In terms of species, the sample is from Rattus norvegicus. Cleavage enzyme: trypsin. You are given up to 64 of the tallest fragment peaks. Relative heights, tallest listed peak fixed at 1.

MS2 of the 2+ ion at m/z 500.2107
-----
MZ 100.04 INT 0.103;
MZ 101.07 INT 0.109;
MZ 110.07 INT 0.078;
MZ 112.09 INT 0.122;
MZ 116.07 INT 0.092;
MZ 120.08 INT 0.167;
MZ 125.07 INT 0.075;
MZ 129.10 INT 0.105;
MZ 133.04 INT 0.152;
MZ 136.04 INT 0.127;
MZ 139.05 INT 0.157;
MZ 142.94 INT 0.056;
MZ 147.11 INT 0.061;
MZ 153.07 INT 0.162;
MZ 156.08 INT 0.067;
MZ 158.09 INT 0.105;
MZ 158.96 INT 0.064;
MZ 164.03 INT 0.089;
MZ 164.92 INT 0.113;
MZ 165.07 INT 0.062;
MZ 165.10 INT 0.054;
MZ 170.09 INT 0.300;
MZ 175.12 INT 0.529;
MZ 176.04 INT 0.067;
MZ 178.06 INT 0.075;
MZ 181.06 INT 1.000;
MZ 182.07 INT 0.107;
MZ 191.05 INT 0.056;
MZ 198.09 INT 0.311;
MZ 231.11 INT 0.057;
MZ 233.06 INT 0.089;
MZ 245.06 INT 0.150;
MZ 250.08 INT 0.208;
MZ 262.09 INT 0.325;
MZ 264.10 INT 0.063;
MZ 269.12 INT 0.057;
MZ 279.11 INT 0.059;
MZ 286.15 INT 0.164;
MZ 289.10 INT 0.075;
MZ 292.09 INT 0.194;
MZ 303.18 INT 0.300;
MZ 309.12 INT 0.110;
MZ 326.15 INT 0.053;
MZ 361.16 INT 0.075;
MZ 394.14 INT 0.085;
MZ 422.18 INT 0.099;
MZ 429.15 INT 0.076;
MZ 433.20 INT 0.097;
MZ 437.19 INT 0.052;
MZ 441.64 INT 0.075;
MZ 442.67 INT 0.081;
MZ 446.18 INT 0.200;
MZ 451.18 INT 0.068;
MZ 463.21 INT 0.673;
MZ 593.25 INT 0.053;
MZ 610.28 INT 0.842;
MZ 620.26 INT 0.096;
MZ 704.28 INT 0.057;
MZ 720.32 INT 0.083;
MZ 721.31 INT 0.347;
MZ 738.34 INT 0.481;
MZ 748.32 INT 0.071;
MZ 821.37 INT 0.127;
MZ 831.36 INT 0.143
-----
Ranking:
#1 NM[+15.9949]QFC[+57.0215]QR, probability 99%
Modified residues: oxidation on M2 and carbamidomethylation on C5 | Molecular formula: C39H62N14O13S2 | Mass error: +0.6 ppm | Intensity explained: 52% | Cleavages seen: 5 of 6 | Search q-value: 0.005 | Protein match: Cadherin-1 (Cdh1, Q9R0T4) | Protein positions: 603-609 | Order taken from the database: N1-M2
Annotated peaks:
610.28,y4
463.21,y3
175.12,y1
738.34,y5
721.31,y5-NH3
262.09,b2
198.09,b2-CH4SO
303.18,y2
446.18,y3-NH3
120.08,imm(F)
286.15,y2-NH3
133.04,imm(C(cam))
245.06,b2-NH3
821.37,y6-CH4SO
112.09,imm(R-NH3)
101.07,imm(Q)
158.09,y1-NH3
361.16,y5-NH3 2+
289.10,internal C[+57.0215]Q
593.25,y4-NH3
326.15,b3-CH4SO